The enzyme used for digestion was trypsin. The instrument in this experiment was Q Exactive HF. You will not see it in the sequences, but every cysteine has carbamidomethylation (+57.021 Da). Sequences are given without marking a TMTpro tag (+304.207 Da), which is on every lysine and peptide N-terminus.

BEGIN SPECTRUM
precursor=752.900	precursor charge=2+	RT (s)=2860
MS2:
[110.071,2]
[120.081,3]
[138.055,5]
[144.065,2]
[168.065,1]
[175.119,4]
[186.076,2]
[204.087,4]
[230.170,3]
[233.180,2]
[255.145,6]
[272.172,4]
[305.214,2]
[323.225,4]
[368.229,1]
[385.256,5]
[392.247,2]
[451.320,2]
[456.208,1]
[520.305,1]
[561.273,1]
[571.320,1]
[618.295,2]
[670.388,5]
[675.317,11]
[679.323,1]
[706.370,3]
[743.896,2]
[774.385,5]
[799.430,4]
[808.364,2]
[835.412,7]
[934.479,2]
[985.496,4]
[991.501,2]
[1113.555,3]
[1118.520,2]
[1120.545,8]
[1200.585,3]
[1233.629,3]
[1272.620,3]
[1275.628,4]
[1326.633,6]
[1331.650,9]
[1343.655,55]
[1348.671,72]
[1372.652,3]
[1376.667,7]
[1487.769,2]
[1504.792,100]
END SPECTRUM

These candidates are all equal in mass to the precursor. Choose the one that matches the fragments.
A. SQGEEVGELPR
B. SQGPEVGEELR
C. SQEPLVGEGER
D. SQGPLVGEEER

Answer: A
Tally of matched b and y ions: 16 for A, 5 for B, 5 for C and 5 for D.

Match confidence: 99%
Peak annotations: 175.12 y1 +R, 272.17 y2 +P, 385.26 y3 +L, 571.32 y5 +GE, 670.39 y6 +V, 799.43 y7 +E, 985.50 y9 +GE, 1113.56 y10 +Q, 392.25 b1 +S, 520.31 b2 +Q, 706.37 b4 +GE, 835.41 b5 +E, 934.48 b6 +V, 991.50 b7 +G, 1120.55 b8 +E, 1233.63 b9 +L, 255.15 y2-NH3, 368.23 y3-NH3, 743.90 parent-H2O²⁺, 1504.79 parent, 305.21 tag ion